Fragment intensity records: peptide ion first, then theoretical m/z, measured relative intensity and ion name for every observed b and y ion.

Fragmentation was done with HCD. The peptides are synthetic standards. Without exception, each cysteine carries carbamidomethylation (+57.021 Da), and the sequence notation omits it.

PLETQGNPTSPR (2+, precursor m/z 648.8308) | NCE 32
* 175.119 -> 3 [y1]
* 211.144 -> 55 [b2]
* 272.172 -> 16 [y2]
* 340.187 -> 37 [b3]
* 359.204 -> 11 [y3]
* 428.717 -> 1 [y8^2]
* 441.234 -> 11 [b4]
* 460.251 -> 4 [y4]
* 479.241 -> 2 [y9^2]
* 557.304 -> 70 [y5]
* 569.293 -> 6 [b5]
* 600.304 -> 2 [y11^2]
* 626.314 -> 2 [b6]
* 671.347 -> 14 [y6]
* 728.369 -> 71 [y7]
* 740.357 -> 6 [b7]
* 837.410 -> 1 [b8]
* 856.427 -> 42 [y8]
* 938.458 -> 1 [b9]
* 957.475 -> 80 [y9]
* 1025.490 -> 1 [b10]
* 1086.517 -> 100 [y10]
* 1199.601 -> 30 [y11]

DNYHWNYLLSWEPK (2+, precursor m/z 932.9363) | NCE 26
* 230.077 -> 9 [b2]
* 244.166 -> 100 [y2]
* 373.208 -> 14 [y3]
* 497.196 -> 3 [b7^2]
* 530.199 -> 44 [b4]
* 559.287 -> 5 [y4]
* 646.320 -> 27 [y5]
* 716.279 -> 23 [b5]
* 736.870 -> 44 [y11^2]
* 759.404 -> 10 [y6]
* 818.401 -> 17 [y12^2]
* 830.322 -> 12 [b6]
* 872.488 -> 11 [y7]
* 875.423 -> 27 [y13^2]
* 993.385 -> 16 [b7]
* 1035.551 -> 12 [y8]
* 1106.469 -> 18 [b8]
* 1149.594 -> 31 [y9]
* 1219.553 -> 22 [b9]
* 1306.585 -> 4 [b10]
* 1335.673 -> 46 [y10]
* 1472.732 -> 5 [y11]
* 1621.707 -> 18 [b12]

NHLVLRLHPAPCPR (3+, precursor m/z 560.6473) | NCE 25
* 175.119 -> 12 [y1]
* 252.109 -> 52 [b2]
* 349.176 -> 33 [y6^2]
* 365.193 -> 13 [b3]
* 367.227 -> 6 [b6^2]
* 464.262 -> 6 [b4]
* 492.299 -> 39 [b8^2]
* 529.255 -> 13 [y4]
* 576.343 -> 8 [b10^2]
* 608.840 -> 12 [y10^2]
* 658.374 -> 50 [y11^2]
* 697.345 -> 43 [y6]
* 714.916 -> 100 [y12^2]
* 983.590 -> 14 [b8]

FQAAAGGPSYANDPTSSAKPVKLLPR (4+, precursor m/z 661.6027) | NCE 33
* 175.119 -> 5 [y1]
* 272.172 -> 7 [y2]
* 276.134 -> 35 [b2]
* 347.171 -> 17 [b3]
* 385.256 -> 6 [y3]
* 411.782 -> 5 [y7^2]
* 418.208 -> 7 [b4]
* 465.289 -> 9 [y13^3]
* 475.829 -> 2 [y8^2]
* 489.246 -> 5 [b5]
* 498.340 -> 6 [y4]
* 503.631 -> 1 [y14^3]
* 511.348 -> 2 [y9^2]
* 546.267 -> 3 [b6]
* 554.864 -> 4 [y10^2]
* 598.380 -> 14 [y11^2]
* 603.289 -> 14 [b7]
* 626.435 -> 5 [y5]
* 648.904 -> 13 [y12^2]
* 681.041 -> 9 [y19^3]
* 697.430 -> 100 [y13^2]
* 700.048 -> 2 [y20^3]
* 725.503 -> 2 [y6]
* 754.943 -> 17 [y14^2]
* 787.373 -> 8 [b9]
* 791.413 -> 1 [b24^3]
* 811.965 -> 30 [y15^2]
* 822.556 -> 50 [y7]
* 847.483 -> 28 [y16^2]
* 929.015 -> 12 [y17^2]
* 950.437 -> 2 [b10]
* 950.651 -> 9 [y8]
* 972.531 -> 10 [y18^2]
* 1021.057 -> 4 [y19^2]
* 1049.568 -> 1 [y20^2]
* 1078.079 -> 2 [y21^2]
* 1108.720 -> 4 [y10]
* 1195.752 -> 4 [y11]
* 1296.800 -> 1 [y12]
* 1393.853 -> 5 [y13]